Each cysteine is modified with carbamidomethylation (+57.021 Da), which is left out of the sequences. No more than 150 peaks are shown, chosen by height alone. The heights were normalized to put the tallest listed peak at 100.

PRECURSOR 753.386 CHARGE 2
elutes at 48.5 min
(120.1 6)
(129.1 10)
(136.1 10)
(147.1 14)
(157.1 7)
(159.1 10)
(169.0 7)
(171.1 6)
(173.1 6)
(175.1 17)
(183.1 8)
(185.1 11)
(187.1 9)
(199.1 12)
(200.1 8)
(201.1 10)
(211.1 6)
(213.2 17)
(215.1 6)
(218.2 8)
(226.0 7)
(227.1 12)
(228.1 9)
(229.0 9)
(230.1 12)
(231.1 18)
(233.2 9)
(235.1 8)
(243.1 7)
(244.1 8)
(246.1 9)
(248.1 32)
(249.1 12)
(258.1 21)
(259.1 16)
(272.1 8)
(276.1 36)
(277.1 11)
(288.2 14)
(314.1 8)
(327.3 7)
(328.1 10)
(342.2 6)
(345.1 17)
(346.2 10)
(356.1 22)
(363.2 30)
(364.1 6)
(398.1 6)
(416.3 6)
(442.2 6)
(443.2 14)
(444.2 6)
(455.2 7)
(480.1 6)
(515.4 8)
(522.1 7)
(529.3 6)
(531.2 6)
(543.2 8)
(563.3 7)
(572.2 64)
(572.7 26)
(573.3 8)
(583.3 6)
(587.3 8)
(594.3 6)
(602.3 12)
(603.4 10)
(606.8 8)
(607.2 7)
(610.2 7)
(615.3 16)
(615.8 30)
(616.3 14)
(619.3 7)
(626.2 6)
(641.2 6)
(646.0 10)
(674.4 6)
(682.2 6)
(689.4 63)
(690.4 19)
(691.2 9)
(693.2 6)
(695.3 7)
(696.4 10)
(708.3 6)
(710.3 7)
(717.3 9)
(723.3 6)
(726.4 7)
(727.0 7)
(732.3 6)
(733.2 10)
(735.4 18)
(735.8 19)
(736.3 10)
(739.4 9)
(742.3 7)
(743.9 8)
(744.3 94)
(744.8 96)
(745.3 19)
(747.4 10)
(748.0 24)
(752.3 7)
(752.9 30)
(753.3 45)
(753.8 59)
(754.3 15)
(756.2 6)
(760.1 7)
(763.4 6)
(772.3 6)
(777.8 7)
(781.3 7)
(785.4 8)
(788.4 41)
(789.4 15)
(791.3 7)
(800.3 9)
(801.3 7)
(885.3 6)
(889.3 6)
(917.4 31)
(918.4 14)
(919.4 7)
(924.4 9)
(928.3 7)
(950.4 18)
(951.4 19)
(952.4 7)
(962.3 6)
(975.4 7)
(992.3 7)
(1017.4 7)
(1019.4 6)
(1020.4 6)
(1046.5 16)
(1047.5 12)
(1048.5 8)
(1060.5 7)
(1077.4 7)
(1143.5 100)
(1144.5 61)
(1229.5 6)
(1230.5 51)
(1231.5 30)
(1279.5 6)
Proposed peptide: QFSPEEVSSQVLR
How sure: very strong, 99%
Modified residues: none | Calculated mass: 1504.7522 Da | Backbone bonds with an ion: 10 of 12 | Order taken from the database: Q1-F2, Q10-V11
What each peak is: immonium F at 120.1 | y1-H2O at 157.1 | y1 at 175.1 | a2 at 248.1 | b2-H2O at 258.1 | b2 at 276.1 | y2 at 288.2 | b3-H2O at 345.1 | b3 at 363.2 | b3 M+1 at 364.1 | b4-H2O at 442.2 | b4-NH3 at 443.2 | y4 at 515.4 | y10²⁺ or b5-NH3 at 572.2 | y5 at 602.3 | y11²⁺ at 615.8 | y6 at 689.4 | y6 M+1 at 690.4 | parent-H2O²⁺ at 744.8 | y7 at 788.4 | y7 M+1 at 789.4 | b7-NH3 at 800.3 | y8 at 917.4 | y8 M+1 at 918.4 | y9 at 1046.5 | y9 M+1 at 1047.5 | y10 at 1143.5 | y10 M+1 at 1144.5 | y11 at 1230.5 | y11 M+1 at 1231.5

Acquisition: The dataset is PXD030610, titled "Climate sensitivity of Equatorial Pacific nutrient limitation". Experimental condition: organism: marine plankton community; material: filtered near-surface seawater particles. Digestion protease: trypsin. The instrument was Orbitrap Fusion. Low-resolution MS/MS; allow 0.5 m/z on fragment masses.